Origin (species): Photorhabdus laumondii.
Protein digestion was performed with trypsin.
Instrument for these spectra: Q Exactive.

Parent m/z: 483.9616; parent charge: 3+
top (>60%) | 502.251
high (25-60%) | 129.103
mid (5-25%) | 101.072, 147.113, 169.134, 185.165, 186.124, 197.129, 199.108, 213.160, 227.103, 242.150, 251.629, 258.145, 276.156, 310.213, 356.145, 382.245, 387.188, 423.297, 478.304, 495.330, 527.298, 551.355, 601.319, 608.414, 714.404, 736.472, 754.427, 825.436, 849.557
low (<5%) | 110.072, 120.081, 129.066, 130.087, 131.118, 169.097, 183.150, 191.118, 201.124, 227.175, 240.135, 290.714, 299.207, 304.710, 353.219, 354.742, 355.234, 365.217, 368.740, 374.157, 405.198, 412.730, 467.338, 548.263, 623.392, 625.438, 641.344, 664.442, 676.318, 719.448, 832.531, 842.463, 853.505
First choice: GKPVILQLVPEEK [very high]
Elemental formula: C67H116N16O19; Mass error: +1.9 ppm; Matched intensity: 88%; Backbone bonds with an ion: 10 of 12; Protein: N-acetylmuramoyl-L-alanine amidase (GPY51_01325, A0A6L9JLF2); Position in protein: 79-91
Labelled peaks: y1 = 147.113, y2 = 276.156, y3 = 405.198, y4 = 502.251, y4 2+ = 251.629, y5 = 601.319, y6 = 714.404, y7 = 842.463, b2 = 186.124, b4 = 382.245, b5 = 495.330, b6 = 608.414, b6 2+ = 304.710, b7 = 736.472, b7 2+ = 368.740, b8 = 849.557, y1-H2O = 129.103, y1-NH3 = 130.087, y2-H2O = 258.145, y3-H2O = 387.188, y7-NH3 = 825.436, y7-H2O 2+ = 412.730, b2-NH3 = 169.097, b4-NH3 = 365.217, b7-NH3 = 719.448, b8-NH3 = 832.531, a5 = 467.338, int PV-CO = 169.134, int VI-CO = 185.165, int PV = 197.129, int PE-CO = 199.108, int VI = 213.160, int PE = 227.103, int IL = 227.175, int LQ = 242.150, int PVI = 310.213, int ILQ = 355.234, int PEE = 356.145, int PVIL = 423.297, int PVILQ = 551.355, int PVILQL = 664.442, imm. Q = 101.072